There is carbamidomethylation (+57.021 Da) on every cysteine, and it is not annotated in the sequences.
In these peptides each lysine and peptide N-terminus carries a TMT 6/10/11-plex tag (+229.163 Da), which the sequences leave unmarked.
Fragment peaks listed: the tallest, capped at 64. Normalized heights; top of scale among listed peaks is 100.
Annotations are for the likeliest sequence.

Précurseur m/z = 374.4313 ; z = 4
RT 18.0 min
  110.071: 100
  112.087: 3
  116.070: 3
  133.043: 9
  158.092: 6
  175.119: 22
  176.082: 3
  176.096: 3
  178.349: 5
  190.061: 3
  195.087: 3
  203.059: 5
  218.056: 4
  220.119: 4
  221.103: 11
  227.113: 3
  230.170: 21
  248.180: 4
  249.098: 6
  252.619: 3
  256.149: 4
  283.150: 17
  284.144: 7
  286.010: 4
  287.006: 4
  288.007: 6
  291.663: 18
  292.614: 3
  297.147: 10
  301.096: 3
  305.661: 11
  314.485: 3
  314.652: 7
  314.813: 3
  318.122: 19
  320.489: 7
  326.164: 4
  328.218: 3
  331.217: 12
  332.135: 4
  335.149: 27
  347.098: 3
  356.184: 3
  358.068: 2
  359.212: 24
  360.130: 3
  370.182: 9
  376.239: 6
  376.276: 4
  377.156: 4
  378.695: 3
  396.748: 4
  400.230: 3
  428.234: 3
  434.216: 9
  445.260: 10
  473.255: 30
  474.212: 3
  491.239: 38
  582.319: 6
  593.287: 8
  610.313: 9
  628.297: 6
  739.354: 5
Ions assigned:
| m/z | ion |
|---|---|
| 175.119 | y1 +R |
| 335.149 | y2 +C |
| 434.216 | y3 +V |
| 491.239 | y4 +G |
| 628.297 | y5 +H |
| 314.652 | y5++ |
| 359.212 | b1 +E |
| 473.255 | b2 +N |
| 610.313 | b3 +H |
| 305.661 | b3++ |
| 739.354 | b4 +E |
| 370.182 | b4++ |
| 158.092 | y1-NH3 |
| 318.122 | y2-NH3 |
| 474.212 | y4-NH3 |
| 593.287 | b3-NH3 |
| 297.147 | b3-NH3++ |
| 331.217 | a1 |
| 445.260 | a2 |
| 582.319 | a3 |
| 195.087 | int HG |
| 110.071 | imm H |
| 112.087 | imm R-NH3 |
| 133.043 | imm C(cam) |
| 230.170 | cleaved tag |
Candidate sequences:
  ENHEQHGVCR	high, 99%
Mods: only the fixed ones | Calculated mass: 1493.6996 Da | Error: -2.4 ppm | Matched intensity: 69% | Bonds covered: 9 of 9

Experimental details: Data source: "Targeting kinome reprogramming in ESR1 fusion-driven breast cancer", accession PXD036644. Organisms in this study: Homo sapiens and Mus musculus. The peptides result from digestion with trypsin. MS/MS on LTQ Orbitrap, fragmentation by HCD.